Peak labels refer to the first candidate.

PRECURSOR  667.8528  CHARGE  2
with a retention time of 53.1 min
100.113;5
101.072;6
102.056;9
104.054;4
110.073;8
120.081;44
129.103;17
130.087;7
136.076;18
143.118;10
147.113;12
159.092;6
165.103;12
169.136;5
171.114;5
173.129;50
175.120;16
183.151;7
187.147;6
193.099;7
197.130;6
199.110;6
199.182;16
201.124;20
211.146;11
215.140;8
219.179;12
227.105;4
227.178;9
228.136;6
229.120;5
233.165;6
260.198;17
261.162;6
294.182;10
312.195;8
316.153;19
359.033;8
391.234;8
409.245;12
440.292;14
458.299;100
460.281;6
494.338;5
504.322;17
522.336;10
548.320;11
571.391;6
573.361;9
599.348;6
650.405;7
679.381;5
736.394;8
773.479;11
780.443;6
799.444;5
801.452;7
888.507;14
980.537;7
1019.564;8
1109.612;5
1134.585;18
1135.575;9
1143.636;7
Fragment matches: 147.113 -> y1 +K | 460.281 -> y4 +AE[+14.0157]V | 573.361 -> y5 +I | 773.479 -> y7 +SI | 888.507 -> y8 +D | 1019.564 -> y9 +M | 1134.585 -> y10 +D | 201.124 -> b2 +SL | 316.153 -> b3 +D | 129.103 -> y1-H2O | 130.087 -> y1-NH3 | 173.129 -> a2 | 104.054 -> imm M
Best candidate: SLDMDSIIAE[+14.0157]VK
Confidence: tentative

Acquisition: Sampled organism(s): Homo sapiens. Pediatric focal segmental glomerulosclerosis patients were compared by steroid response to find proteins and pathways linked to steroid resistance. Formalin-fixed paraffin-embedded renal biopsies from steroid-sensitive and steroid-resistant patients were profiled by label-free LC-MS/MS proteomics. Conditions of this sample: material: kidney biopsy, formalin-fixed paraffin-embedded; clinical group: focal segmental glomerulosclerosis (children). The protease used was trypsin. Spectra were recorded on Q Exactive HF using HCD fragmentation.